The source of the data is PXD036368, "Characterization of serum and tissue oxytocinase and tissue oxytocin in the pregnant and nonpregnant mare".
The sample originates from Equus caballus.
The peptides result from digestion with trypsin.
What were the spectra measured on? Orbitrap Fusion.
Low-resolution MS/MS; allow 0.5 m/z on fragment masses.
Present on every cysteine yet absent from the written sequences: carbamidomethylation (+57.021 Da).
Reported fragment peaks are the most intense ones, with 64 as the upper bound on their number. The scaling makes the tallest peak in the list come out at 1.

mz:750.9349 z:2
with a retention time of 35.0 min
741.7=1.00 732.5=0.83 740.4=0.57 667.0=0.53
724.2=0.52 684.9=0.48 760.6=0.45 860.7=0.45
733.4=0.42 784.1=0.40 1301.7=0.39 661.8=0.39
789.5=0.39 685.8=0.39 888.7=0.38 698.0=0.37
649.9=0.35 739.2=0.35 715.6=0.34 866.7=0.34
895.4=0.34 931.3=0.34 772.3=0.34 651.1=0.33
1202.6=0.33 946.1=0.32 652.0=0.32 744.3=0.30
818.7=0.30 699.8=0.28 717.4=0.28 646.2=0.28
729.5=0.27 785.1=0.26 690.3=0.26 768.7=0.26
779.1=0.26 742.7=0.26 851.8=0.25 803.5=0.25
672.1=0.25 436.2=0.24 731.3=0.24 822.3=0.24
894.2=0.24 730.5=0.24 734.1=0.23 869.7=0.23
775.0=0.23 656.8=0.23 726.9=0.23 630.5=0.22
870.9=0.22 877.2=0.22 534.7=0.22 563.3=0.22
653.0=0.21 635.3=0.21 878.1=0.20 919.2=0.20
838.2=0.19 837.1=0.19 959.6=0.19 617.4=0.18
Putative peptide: AKVNEAVESLLSLK (90%)
Mods: none | Monoisotopic mass: 1499.8559 Da | Cleavages seen: 6 of 13 | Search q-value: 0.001 | Neutral mass: 1499.855 Da | Residues the ladder does not order: N4-E5, E8-K14
Annotation:
ion	m/z
parent-H2O²⁺	741.7
y12	1301.7
y7	789.5
y8	888.7
y13²⁺	715.6
y11	1202.6
y9	959.6